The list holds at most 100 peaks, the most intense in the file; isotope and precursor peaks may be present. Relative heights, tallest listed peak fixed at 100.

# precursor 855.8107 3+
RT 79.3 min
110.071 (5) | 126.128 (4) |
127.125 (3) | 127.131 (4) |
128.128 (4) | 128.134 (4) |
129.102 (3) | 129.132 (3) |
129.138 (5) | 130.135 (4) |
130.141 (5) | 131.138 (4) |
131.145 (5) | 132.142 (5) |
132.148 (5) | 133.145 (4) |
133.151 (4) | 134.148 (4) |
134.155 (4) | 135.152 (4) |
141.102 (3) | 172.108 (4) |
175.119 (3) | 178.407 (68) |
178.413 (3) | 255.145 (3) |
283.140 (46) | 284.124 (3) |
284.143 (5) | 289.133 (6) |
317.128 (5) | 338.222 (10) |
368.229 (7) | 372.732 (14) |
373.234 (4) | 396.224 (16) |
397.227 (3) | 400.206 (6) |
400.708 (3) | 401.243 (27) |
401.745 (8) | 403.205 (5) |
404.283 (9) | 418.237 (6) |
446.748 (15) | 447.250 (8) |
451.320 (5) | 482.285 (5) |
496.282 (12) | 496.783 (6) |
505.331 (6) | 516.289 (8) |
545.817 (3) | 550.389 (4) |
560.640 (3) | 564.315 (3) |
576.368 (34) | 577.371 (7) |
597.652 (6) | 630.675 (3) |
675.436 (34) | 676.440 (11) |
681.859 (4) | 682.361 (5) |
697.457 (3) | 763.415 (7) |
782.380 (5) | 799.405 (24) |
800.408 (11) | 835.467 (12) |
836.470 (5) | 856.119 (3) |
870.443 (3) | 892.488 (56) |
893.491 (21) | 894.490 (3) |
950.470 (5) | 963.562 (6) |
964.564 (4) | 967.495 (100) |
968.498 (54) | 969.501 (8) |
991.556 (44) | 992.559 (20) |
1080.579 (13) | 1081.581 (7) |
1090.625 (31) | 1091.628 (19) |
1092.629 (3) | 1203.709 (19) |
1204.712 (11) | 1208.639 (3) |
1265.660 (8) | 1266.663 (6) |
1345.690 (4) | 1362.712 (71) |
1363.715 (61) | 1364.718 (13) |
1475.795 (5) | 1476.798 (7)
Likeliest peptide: [+304.2071]-VTAVC[+57.0215]GVVLPGQLPAPGELGGNR
How sure: 0.99
Other candidates: nothing close
Formula: C106[13C]7H190N30[15N]2O33S | Theoretical neutral mass: 2564.4069 Da | Error: +1.3 ppm | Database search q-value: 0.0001 | Protein: Midasin (MDN1, Q9NU22) | Location: 267-289 | Observed mass: 2564.410 Da
Fragment ions: y1 (175.119), y4 (403.205), y5 (516.289), y8 (799.405), y8^2+ (400.206), y9 (870.443), y10 (967.495), y11 (1080.579), y12 (1208.639), y13 (1265.660), y14 (1362.712), y14^2+ (681.859), y15 (1475.795), b1 (404.283), b2 (505.331), b3 (576.368), b4 (675.436), b5 (835.467), b6 (892.488), b7 (991.556), b8 (1090.625), b9 (1203.709), y8-NH3 (782.380), y10-NH3 (950.470), y14-NH3 (1345.690), a7 (963.562), internal PGQ (283.140), internal PGE (284.124), internal VC[+57.0215]G (317.128), internal LPGQ (396.224), internal PGQLPA (564.315), reporter (126.128), reporter (127.125), reporter (127.131), reporter (128.128), reporter (128.134), reporter (129.132), reporter (129.138), reporter (130.135), reporter (130.141), reporter (131.138), reporter (131.145), reporter (132.142), reporter (132.148), reporter (133.145), reporter (133.151), reporter (134.148), reporter (134.155), reporter (135.152), internal PGQ isotope (284.143), internal LPGQ isotope (397.227), y8^2+ isotope (400.708), b3 isotope (577.371), b4 isotope (676.440), y14^2+ isotope (682.361), y8 isotope (800.408), b5 isotope (836.470), b6 isotope (893.491), b6 2nd isotope (894.490), a7 isotope (964.564), y10 isotope (968.498), y10 2nd isotope (969.501), b7 isotope (992.559), y11 isotope (1081.581), b8 isotope (1091.628), b8 2nd isotope (1092.629), b9 isotope (1204.712), y13 isotope (1266.663), y14 isotope (1363.715), y14 2nd isotope (1364.718), y15 isotope (1476.798)

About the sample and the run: Sample source (organism): Homo sapiens. Enzymatic digestion was performed using trypsin. Measured on Orbitrap Fusion Lumos (HCD).